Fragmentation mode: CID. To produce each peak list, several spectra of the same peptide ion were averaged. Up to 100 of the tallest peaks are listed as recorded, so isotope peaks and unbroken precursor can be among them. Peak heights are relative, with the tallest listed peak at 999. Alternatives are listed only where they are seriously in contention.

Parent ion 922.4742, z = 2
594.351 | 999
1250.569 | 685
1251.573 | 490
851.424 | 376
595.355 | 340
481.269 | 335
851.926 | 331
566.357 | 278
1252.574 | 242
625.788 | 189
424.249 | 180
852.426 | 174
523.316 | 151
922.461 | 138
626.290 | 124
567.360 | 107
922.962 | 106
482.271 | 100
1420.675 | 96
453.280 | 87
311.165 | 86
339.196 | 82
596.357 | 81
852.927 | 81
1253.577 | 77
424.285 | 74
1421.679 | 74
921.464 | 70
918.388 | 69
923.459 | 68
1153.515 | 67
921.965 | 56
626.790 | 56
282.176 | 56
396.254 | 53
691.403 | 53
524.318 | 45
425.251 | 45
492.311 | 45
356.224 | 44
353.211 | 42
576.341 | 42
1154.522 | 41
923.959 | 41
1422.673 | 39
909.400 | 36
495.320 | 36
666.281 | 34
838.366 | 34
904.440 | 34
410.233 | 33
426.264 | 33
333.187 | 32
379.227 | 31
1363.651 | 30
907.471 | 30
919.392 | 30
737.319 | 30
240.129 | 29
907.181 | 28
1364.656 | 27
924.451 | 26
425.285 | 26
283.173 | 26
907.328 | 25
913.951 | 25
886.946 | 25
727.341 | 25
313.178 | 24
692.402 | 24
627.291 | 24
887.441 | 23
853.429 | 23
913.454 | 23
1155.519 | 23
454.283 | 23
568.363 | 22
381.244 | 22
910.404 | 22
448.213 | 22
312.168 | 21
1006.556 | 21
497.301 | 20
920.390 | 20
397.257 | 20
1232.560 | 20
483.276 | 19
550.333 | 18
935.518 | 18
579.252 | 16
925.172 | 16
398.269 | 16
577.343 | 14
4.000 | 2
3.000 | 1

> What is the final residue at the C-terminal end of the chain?
The residue is lysine (K).

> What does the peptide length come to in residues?
18 amino acid residues.

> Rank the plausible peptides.
AAPALGLPPFATASMDWK
Estimated confidence: almost certain

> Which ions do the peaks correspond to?
333.187 -> y2, 448.213 -> y3, 579.252 -> y4, 666.281 -> y5, 737.319 -> y6, 838.366 -> y7, 909.400 -> y8, 1153.515 -> y10, 1250.569 -> y11, 625.788 -> y11^2+, 1363.651 -> y12, 1420.675 -> y13, 851.424 -> y16^2+, 886.946 -> y17^2+, 240.129 -> b3, 311.165 -> b4, 424.249 -> b5, 481.269 -> b6, 594.351 -> b7, 691.403 -> b8, 935.518 -> b10, 1006.556 -> b11, 1232.560 -> y11-H2O, 576.341 -> b7-H2O, 283.173 -> a4, 396.254 -> a5, 453.280 -> a6, 566.357 -> a7, 913.454 -> parent-H2O^2+, 922.461 -> parent^2+, 282.176 -> PAL internal, 339.196 -> PALG internal, 353.211 -> APAL internal, 381.244 -> LGLP internal, 312.168 -> b4 13C, 397.257 -> a5 13C, 425.251 -> b5 13C, 454.283 -> a6 13C, 482.271 -> b6 13C, 483.276 -> b6 13C2, 567.360 -> a7 13C, 568.363 -> a7 13C2, 577.343 -> b7-H2O 13C, 595.355 -> b7 13C, 596.357 -> b7 13C2, 626.290 -> y11^2+ 13C, 626.790 -> y11^2+ 13C2, 627.291 -> y11^2+ 13C3, 692.402 -> b8 13C, 851.926 -> y16^2+ 13C, 852.426 -> y16^2+ 13C2, 852.927 -> y16^2+ 13C3, 887.441 -> y17^2+ 13C, 910.404 -> y8 13C, 913.951 -> parent-H2O^2+ 13C, 922.962 -> parent^2+ 13C, 923.459 -> parent^2+ 13C2, 923.959 -> parent^2+ 13C3, 1154.522 -> y10 13C, 1155.519 -> y10 13C2, 1251.573 -> y11 13C, 1252.574 -> y11 13C2, 1253.577 -> y11 13C3, 1364.656 -> y12 13C, 1421.679 -> y13 13C, 1422.673 -> y13 13C2

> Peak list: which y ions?
y2, y3, y4, y5, y6, y7, y8, y10, y11, y12, y13, y16 and y17.

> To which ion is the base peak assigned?
You are looking at b7 at m/z 594.351, which corresponds to the first 7 residues (AAPALGL), charge 1+.

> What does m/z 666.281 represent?
m/z 666.281 corresponds to y5, i.e. the last 5 residues (SMDWK), charge 1+.